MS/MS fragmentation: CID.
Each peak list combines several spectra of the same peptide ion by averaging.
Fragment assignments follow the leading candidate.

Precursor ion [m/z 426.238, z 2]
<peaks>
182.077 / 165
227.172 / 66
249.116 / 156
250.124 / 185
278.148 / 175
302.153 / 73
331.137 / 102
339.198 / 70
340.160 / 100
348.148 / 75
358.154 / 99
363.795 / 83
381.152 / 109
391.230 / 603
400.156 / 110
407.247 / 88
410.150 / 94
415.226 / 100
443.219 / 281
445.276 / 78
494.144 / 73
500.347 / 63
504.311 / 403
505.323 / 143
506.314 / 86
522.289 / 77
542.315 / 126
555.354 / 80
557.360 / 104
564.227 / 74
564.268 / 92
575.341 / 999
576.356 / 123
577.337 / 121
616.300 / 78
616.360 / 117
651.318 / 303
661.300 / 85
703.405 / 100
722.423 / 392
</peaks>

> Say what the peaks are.
278.148 -> y2 +MK; 391.230 -> y3 +L; 504.311 -> y4 +L; 575.341 -> y5 +A; 348.148 -> b3 +EFA; 443.219 -> b4-H2O; 249.116 -> a2; 227.172 -> int LL; 445.276 -> int FALL; 505.323 -> y4 M+1

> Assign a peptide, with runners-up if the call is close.
EFALLMK
Certainty: 99%
Lower-ranked matches: -